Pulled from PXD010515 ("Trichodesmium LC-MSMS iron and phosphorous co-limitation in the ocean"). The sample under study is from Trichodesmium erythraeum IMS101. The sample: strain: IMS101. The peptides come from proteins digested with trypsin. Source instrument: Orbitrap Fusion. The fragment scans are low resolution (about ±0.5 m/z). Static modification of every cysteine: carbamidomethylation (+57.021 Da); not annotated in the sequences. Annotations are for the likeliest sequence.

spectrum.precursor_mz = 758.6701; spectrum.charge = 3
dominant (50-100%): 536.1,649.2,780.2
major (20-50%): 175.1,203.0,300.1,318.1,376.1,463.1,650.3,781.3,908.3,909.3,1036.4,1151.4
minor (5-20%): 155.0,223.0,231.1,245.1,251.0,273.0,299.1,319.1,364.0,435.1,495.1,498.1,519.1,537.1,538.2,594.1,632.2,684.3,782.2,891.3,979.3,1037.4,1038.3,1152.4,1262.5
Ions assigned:
y1 +R: 175.1
y3 +GS: 319.1
y4 +G: 376.1
y5 +C: 536.1
y6 +L: 649.2
y7 +M: 780.2
y8 +Q: 908.3
y9 +A: 979.3
y10 +G: 1036.4
y11 +D: 1151.4
b2 +VM: 231.1
b3 +S: 318.1
b5 +YI: 594.1
b9^2+: 498.1
b13^2+: 684.3
y2-NH3: 245.1
y6-NH3: 632.2
y8-NH3: 891.3
b3-H2O: 300.1
b4-H2O: 463.1
a2: 203.0
y5-NH3 or y10^2+: 519.1
y5 isotope: 537.1
y6 isotope: 650.3
y7 isotope: 781.3
y10 isotope: 1037.4
y11 isotope: 1152.4
Match: VMSYIESGQQDGAQMLCGGSR [99%]
Calculated mass: 2272.9875 Da | Intensity explained: 81% | Bond coverage: 14 of 20 | Protein match: Aldehyde dehydrogenase (Acceptor) (Tery_2599, Q111M9) | Location: 348-368 | Observed mass: 2272.988 Da | Stretches of unproven order: V1-M2, Y4-I5, E6-Q9, G19-S20